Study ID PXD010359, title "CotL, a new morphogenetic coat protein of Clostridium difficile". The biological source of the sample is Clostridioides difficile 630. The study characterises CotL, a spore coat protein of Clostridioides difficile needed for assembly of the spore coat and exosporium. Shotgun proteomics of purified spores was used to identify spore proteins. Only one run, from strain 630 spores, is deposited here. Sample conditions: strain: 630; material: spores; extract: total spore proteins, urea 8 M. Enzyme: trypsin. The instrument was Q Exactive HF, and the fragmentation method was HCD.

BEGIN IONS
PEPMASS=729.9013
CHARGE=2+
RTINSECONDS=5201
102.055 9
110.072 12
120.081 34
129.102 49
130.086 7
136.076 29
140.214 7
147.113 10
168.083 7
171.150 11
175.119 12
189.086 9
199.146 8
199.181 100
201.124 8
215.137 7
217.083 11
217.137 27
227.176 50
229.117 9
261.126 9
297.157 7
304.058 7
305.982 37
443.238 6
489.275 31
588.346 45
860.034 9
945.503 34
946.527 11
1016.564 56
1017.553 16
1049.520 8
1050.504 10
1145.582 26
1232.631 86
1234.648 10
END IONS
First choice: LLSEAD(-h2o)IFVTNVR [0.85] or something unlisted [0.15]
Mods: dehydration on D6
Formula: C66H107N17O20
Bond coverage: 7 of 12
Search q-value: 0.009
Source protein: (R)-2-hydroxy-4-methylpentanoate CoA-transferase (hadA, Q5U921)
Residues: 87-99
Measured neutral mass: 1457.788 Da
Stretches of unproven order: D6-F8, T10-V12
Interpreted peaks: {"102.06": "E immonium", "120.08": "F immonium", "175.12": "y1", "189.09": "internal SE-28", "199.18": "a2", "201.12": "internal LS", "217.08": "internal SE", "227.18": "b2", "489.28": "y4", "588.35": "y5", "945.50": "y8", "1016.56": "y9", "1145.58": "y10", "1232.63": "y11"}